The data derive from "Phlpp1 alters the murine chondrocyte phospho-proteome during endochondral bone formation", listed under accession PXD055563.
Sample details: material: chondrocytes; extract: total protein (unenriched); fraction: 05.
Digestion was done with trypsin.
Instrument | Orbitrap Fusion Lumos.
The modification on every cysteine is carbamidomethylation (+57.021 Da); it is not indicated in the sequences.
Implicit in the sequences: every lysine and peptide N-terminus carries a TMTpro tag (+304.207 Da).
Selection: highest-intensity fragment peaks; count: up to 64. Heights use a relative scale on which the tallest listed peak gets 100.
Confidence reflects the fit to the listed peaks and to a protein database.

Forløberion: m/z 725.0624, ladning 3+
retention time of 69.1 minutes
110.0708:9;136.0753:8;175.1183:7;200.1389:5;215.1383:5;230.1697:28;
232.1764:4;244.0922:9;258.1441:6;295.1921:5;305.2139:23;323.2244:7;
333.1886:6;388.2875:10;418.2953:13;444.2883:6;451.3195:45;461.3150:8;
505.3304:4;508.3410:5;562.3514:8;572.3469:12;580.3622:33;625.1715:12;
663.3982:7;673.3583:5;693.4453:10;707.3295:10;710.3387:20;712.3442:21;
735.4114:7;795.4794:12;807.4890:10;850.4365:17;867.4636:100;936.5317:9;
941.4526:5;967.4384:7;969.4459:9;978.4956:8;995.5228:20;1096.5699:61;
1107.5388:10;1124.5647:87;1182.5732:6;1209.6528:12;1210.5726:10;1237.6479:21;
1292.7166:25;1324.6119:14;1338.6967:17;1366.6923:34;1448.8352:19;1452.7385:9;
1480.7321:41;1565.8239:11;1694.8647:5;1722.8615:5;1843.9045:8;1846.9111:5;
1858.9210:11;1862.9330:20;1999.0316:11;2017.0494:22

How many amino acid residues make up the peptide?
The peptide has 12 residues.

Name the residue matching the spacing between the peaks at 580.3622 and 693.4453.
That is a gap of 113.0831, so it matches leucine or isoleucine (L/I) (residue mass 113.0841).

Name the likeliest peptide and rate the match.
{"RQYDQEIENLEK": "99%"}

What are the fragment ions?
451.3195 = y(1)+, 580.3622 = y(2)+, 693.4453 = y(3)+, 807.4890 = y(4)+, 936.5317 = y(5)+, 461.3150 = b(1)+, 295.1921 = b(2)++, 867.4636 = b(4)+, 995.5228 = b(5)+, 1124.5647 = b(6)+, 1237.6479 = b(7)+, 1366.6923 = b(8)+, 1480.7321 = b(9)+, 1722.8615 = b(11)+, 562.3514 = y(2)-H2O+, 1694.8647 = y(11)-H2O+, 572.3469 = b(2)-NH3+, 735.4114 = b(3)-NH3+, 850.4365 = b(4)-NH3+, 978.4956 = b(5)-NH3+, 1107.5388 = b(6)-NH3+, 1096.5699 = a(6)+, 1209.6528 = a(7)+, 1338.6967 = a(8)+, 1452.7385 = a(9)+, 244.0922 = internal DQ, 136.0753 = imm(Y), 305.2139 = tag ion

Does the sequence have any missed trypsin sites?
1 altogether: after R1.

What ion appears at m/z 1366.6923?
The peak at m/z 1366.6923 is assigned to b(8)+, which represents the first 8 residues (RQYDQEIE), charge 1+.

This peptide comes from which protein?
STE20-like serine/threonine-protein kinase (Slk, O54988), residues 870 to 881.